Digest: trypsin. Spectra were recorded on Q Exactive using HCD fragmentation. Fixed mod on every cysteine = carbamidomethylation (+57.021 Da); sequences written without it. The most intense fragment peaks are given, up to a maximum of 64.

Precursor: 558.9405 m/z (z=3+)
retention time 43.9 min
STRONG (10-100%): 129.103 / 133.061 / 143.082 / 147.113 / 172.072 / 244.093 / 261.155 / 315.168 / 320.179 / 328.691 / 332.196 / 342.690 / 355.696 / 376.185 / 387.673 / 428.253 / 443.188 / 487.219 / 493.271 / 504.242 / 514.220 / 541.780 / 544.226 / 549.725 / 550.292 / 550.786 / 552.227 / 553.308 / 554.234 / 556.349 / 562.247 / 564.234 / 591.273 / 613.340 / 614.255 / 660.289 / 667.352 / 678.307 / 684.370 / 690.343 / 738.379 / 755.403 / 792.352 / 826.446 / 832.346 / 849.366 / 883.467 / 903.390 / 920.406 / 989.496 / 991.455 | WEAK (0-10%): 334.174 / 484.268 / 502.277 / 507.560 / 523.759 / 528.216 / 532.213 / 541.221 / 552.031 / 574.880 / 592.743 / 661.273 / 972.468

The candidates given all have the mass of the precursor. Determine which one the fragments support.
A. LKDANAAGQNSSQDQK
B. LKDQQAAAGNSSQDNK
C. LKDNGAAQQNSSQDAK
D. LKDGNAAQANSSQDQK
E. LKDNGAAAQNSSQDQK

Candidate B. Matched b and y ions per candidate: 6 for A, 16 for B, 1 for C, 1 for D and 1 for E.

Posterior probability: 0.99
Fragment ions: y1-H2O = 129.103, internal AA = 143.082, y1 = 147.113, internal GN = 172.072, internal DQ = 244.093, y2 = 261.155, b6-NH3 2+ = 334.174, b6 2+ = 342.690, y3 = 376.185, y7-H2O 2+ = 387.673, internal DQQA = 443.188, y4-NH3 = 487.219, y4 = 504.242, y5 = 591.273, b5 = 613.340, y6-H2O = 660.289, y6-NH3 = 661.273, b6-NH3 = 667.352, y6 = 678.307, b6 = 684.370, b7-NH3 = 738.379, b7 = 755.403, y7 = 792.352, b8 = 826.446, y8-NH3 = 832.346, y8 = 849.366, b9 = 883.467, y9-NH3 = 903.390, y9 = 920.406, y10 = 991.455